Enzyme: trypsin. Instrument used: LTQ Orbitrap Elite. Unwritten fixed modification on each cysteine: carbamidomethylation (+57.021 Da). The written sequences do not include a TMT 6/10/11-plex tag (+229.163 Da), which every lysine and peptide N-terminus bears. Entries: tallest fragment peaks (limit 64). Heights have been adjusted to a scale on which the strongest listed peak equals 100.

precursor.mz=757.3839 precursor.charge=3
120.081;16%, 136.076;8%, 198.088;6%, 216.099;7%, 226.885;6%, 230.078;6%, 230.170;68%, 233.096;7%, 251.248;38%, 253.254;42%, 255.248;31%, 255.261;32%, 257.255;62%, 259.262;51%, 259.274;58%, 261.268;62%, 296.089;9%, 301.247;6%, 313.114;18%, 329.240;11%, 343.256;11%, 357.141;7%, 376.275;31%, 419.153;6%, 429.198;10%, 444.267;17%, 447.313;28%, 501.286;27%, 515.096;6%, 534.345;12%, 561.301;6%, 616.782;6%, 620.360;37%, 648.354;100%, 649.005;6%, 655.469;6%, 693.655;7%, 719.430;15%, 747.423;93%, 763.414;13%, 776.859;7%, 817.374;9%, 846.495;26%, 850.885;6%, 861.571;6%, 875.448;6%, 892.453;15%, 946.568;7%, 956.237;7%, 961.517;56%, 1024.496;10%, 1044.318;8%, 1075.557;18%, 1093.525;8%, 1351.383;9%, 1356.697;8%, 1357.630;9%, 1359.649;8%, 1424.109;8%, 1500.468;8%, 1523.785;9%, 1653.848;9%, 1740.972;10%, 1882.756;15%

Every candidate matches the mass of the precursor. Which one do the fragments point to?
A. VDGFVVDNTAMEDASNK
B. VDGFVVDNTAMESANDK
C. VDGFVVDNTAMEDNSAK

Candidate C. Count of matched b and y ions: 11 for A, 11 for B and 13 for C.

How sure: very strong, 99%
Annotated peaks: 376.275 [y1] | 447.313 [y2] | 534.345 [y3] | 763.414 [y5] | 892.453 [y6] | 329.240 [b1] | 444.267 [b2] | 501.286 [b3] | 648.354 [b4] | 747.423 [b5] | 846.495 [b6] | 961.517 [b7] | 1075.557 [b8] | 301.247 [a1] | 620.360 [a4] | 719.430 [a5] | 120.081 [imm F] | 230.170 [cleaved tag]